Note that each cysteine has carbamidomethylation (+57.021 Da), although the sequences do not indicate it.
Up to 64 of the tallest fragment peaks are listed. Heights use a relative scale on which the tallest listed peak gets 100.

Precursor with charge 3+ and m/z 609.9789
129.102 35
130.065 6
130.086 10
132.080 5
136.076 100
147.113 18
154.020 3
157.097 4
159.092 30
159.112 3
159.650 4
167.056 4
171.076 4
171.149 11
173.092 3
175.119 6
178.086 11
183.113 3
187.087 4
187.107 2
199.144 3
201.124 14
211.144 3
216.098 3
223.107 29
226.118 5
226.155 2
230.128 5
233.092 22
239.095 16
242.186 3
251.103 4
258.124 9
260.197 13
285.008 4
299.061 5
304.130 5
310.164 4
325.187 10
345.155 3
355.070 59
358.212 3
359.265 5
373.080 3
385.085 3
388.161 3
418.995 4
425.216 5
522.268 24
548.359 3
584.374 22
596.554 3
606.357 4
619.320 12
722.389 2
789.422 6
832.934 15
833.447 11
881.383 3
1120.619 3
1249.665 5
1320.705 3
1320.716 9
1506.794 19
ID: YSAWAESVTNLPQVIK, carrying a sodium ion in place of a proton (+21.982 Da) at an undetermined site
Certainty: 90%
Competing matches: none
Protein: Complement component C7 (C7, P10643); Organism: Homo sapiens
Explained peaks: y1 at 147.113, y2 at 260.197, y3 at 359.265, y5 at 584.374, y11 at 1249.665, y12 at 1320.716, y13 at 1506.794, y14++ at 789.422, y15++ at 832.934, b2 at 251.103, y1-H2O at 129.102, y1-NH3 at 130.086, y2-H2O at 242.186, b2-H2O at 233.092, b3-H2O at 304.130, a2 at 223.107, internal SV-CO at 159.112, internal VT-H2O at 183.113, internal SV at 187.107, internal VT at 201.124, internal LP at 211.144, internal TN at 216.098, internal PQ at 226.118, internal AW-CO at 230.128, internal AW at 258.124, internal NLP at 325.187, internal SAW at 345.155, imm(Y) at 136.076, imm(W) at 159.092

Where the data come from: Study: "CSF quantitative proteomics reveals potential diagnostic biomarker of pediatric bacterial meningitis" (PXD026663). Sampled organism(s): Homo sapiens. CSF 50 ul, RapigestSF denaturation, DTT reduction, IAM alkylation, overnight trypsin digestion, desalting; nanoLC (EASY-nLC 1000) Q Exactive Plus, 120 min gradient, DDA HCD. The peptides come from proteins digested with trypsin. Fragment peaks have been charge-reduced to 1+ wherever their charge could be determined.